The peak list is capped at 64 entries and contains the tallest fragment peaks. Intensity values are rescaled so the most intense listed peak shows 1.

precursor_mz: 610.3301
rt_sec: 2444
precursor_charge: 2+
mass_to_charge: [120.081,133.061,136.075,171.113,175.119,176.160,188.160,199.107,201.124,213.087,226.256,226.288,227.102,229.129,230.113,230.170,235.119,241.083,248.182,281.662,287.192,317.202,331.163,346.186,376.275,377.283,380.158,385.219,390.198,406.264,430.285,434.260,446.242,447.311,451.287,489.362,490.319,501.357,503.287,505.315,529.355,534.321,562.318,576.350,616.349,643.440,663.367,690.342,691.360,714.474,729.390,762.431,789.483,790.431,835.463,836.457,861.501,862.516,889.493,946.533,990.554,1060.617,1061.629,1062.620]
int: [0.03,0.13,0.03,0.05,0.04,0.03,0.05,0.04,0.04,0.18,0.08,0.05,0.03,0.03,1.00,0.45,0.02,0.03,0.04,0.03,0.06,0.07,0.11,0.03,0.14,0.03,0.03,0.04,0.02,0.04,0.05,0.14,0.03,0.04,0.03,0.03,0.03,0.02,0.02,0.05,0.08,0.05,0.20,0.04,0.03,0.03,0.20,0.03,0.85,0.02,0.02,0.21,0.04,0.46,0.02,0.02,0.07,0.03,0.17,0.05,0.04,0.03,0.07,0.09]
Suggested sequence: [TMT6plex]-GFQEVVTPN
Probability correct: 99%
PTMs: a TMT 6/10/11-plex tag on the N-terminus
Molecular formula: C52[13C]4H87N12[15N]O17
Precursor error: +0.7 ppm
Share of listed intensity explained: 71%
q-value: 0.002
Source protein: Threonine--tRNA ligase 1, cytoplasmic (TARS1, P26639)
Residues: 368-376
Protein's organism: Homo sapiens
Stretches of unproven order: none
Labelled peaks:
Imm-F 120.08
y1 133.06
internal TP-CO 171.11
internal TP 199.11
internal VT 201.12
y2-NH3 213.09
y2 230.11
whole tag 230.17
b1 287.19
y3 331.16
a2 406.26
b2 434.26
a3 534.32
b3 562.32
a4 663.37
b4 691.36
a5 762.43
b5 790.43
a6 861.50
b6 889.49

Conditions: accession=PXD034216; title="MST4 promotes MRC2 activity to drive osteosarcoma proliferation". Organism(s): Homo sapiens. Sample conditions: strain: SaOS-2; material: osteosarcoma cells; tmt mix: MST4 overexpression and empty vector control, three replicates each. Cleaved with trypsin. Which instrument and fragmentation? Orbitrap Fusion and HCD.